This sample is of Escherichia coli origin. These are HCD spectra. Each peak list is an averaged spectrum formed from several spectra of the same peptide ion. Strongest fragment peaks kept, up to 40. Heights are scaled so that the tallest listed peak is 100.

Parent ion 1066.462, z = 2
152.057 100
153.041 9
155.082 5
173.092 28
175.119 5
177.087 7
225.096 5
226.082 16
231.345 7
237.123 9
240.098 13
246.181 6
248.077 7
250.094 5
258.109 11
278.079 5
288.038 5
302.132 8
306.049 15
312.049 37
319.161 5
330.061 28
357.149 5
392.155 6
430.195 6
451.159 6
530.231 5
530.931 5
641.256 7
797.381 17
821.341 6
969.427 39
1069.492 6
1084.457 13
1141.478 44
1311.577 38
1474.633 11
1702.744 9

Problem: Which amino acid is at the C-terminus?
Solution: G (glycine).

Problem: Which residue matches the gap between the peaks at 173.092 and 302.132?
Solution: The distance between the peaks is 129.040, which fits the residue mass of glutamate (E), 129.043.

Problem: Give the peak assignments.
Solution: 1141.478 y11+, 969.427 y9+, 1311.577 y13+, 173.092 b2+, 797.381 y7+, 240.098 int EQ-H2O, 1084.457 y10+, 1474.633 y14+, 258.109 int EQ, 1702.744 y16+, 302.132 b3+, 177.087 y2+, 392.155 int NNY, 821.341 b7+, 430.195 b4+, 357.149 int QNN, 155.082 b2-H2O+

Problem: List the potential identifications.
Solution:
1. TAEQNNYGIGN(+0.98)GDRAETYTG, secure, 99%

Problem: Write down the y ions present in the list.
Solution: y2, y7, y9, y10, y11, y13, y14 and y16.

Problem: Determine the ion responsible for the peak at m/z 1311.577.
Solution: m/z 1311.577 corresponds to y13+, i.e. the last 13 residues (GIGNGDRAETYTG), charge 1+.

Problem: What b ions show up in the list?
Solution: b2, b3, b4 and b7.